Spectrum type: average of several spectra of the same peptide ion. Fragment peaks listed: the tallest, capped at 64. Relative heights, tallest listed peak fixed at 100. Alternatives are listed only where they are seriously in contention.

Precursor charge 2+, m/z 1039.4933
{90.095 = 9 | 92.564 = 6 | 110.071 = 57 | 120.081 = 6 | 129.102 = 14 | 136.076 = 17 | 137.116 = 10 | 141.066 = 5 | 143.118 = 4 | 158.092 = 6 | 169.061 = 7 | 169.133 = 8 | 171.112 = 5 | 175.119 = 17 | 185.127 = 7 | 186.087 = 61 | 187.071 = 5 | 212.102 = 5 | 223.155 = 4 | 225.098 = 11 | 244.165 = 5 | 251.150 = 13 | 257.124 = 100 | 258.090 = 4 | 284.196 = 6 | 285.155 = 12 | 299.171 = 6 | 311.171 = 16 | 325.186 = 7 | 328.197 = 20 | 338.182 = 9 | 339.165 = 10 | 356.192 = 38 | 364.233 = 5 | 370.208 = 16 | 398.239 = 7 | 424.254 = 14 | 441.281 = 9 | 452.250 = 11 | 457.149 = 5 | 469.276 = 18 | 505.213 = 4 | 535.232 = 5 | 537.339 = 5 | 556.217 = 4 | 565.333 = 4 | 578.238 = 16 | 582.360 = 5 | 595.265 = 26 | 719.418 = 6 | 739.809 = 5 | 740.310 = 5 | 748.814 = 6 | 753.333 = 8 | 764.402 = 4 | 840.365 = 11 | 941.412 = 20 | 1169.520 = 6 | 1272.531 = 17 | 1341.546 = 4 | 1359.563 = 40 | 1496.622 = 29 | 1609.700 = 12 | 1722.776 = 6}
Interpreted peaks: 257.12 b3; 186.09 b2; 110.07 Imm-H; 1359.56 y13; 356.19 b4; 1496.62 y14; 595.27 y5; 328.20 a4; 941.41 y9; 469.28 b5; 1272.53 y12; 175.12 y1; 136.08 Imm-Y; 578.24 y5-17; 251.15 LH internal; 1609.70 y15; 285.16 NAV internal; 452.25 b5-17; 840.37 y8; 225.10 HS internal; 339.17 b4-17; 441.28 a5; 338.18 y2; 753.33 y7; 398.24 NAVL internal; 169.06 b2-17; 158.09 a2; 748.81 y14(2+); 1169.52 y11; 1722.78 y16; 719.42 b7; 284.20 AVL internal; 740.31 y14-18(2+) isotope; 457.15 HSCE internal; 739.81 y14-18(2+); 364.23 LLH internal; 171.11 AV internal; 582.36 b6; 1341.55 y13-18; 143.12 AV-28 internal; 258.09 PGC internal; 565.33 b6-17; 223.16 LH-28 internal
Peptide: ANAVLLHSCEVTSGTPGCYR (secure, 99%)
Mods: none; Chemical formula: C87H140N26O29S2; Backbone bonds with an ion: 14 of 19; Protein: Outer membrane lipoprotein RcsF (rcsF, P69411); Protein's organism: Escherichia coli

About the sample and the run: The analysed material came from Escherichia coli. Precursor fragmentation: HCD.